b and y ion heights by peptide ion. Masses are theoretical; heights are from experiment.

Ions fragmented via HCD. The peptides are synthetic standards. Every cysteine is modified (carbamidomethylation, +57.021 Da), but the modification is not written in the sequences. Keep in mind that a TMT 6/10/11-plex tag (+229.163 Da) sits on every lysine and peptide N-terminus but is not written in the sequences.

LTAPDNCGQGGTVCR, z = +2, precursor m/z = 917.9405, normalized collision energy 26
175.119  16 [y1]
335.150  6 [y2]
343.254  61 [b1]
434.218  3 [y3]
444.302  49 [b2]
515.339  97 [b3]
592.287  4 [y5]
649.309  13 [y6]
660.775  16 [y12++]
696.293  4 [y13++]
727.419  96 [b5]
746.817  3 [y14++]
777.367  4 [y7]
834.389  8 [y8]
841.462  8 [b6]
1001.492  6 [b7]
1058.514  6 [b8]
1108.462  99 [y10]
1186.572  11 [b9]
1223.489  2 [y11]
1243.594  3 [b10]
1300.615  4 [b11]
1320.542  100 [y12]
1391.579  33 [y13]
1401.663  6 [b12]
1492.627  55 [y14]
1500.731  7 [b13]
1660.762  7 [b14]

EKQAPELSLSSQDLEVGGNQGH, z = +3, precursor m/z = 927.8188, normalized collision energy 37
156.077  58 [y1]
213.098  43 [y2]
341.157  11 [y3]
359.213  6 [b1]
422.768  23 [b3++]
455.200  9 [y4]
458.287  42 [b4++]
506.813  6 [b5++]
512.221  12 [y5]
513.236  6 [y10++]
569.243  48 [y6]
571.335  100 [b6++]
627.877  62 [b7++]
668.311  21 [y7]
671.393  80 [b8++]
716.471  6 [b2]
727.935  27 [b9++]
771.451  28 [b10++]
797.354  8 [y8]
814.967  6 [b11++]
844.529  22 [b3]
878.996  6 [b12++]
910.438  8 [y9]
915.566  31 [b4]
936.509  58 [b13++]
993.051  10 [b14++]
1025.465  5 [y10]
1057.573  21 [b15++]
1107.107  4 [b16++]
1141.662  8 [b6]
1254.746  5 [b7]
1341.778  5 [b8]

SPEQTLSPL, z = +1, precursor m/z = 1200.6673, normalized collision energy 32
229.155  6 [y2]
316.187  2 [y3]
317.202  41 [b1]
414.255  1 [b2]
543.298  30 [b3]
671.356  43 [b4]
772.404  68 [b5]
884.472  7 [y8]
885.488  78 [b6]
972.520  100 [b7]
1069.573  2 [b8]

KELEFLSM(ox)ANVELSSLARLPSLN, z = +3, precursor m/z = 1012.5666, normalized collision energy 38
133.061  6 [y1]
246.145  6 [y2]
294.218  3 [b1++]
333.177  1 [y3]
358.739  19 [b2++]
415.281  14 [b3++]
430.230  19 [y4]
479.802  86 [b4++]
543.314  6 [y5]
553.337  100 [b5++]
587.428  12 [b1]
609.879  82 [b6++]
653.395  94 [b7++]
699.415  8 [y6]
716.471  15 [b2]
726.912  29 [b8++]
762.431  20 [b9++]
770.452  16 [y7]
819.452  36 [b10++]
829.555  9 [b3]
868.987  7 [b11++]
883.536  8 [y8]
933.508  8 [b12++]
958.597  31 [b4]
970.568  19 [y9]
1057.600  37 [y10]
1105.666  26 [b5]
1170.684  28 [y11]
1218.750  20 [b6]
1299.727  30 [y12]
1305.782  11 [b7]
1398.795  10 [y13]
1512.838  5 [y14]
1583.875  4 [y15]

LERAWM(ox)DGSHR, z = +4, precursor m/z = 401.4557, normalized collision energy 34
156.593  59 [y2++]
175.119  91 [y1]
200.109  35 [y3++]
228.619  58 [y4++]
286.133  5 [y5++]
312.178  100 [y2]
314.703  42 [b3++]
343.254  19 [b1]
350.221  33 [b4++]
399.210  69 [y3]
443.261  89 [b5++]
456.231  79 [y4]
472.297  20 [b2]
516.779  22 [b6++]
571.258  28 [y5]
574.292  28 [b7++]
602.803  7 [b8++]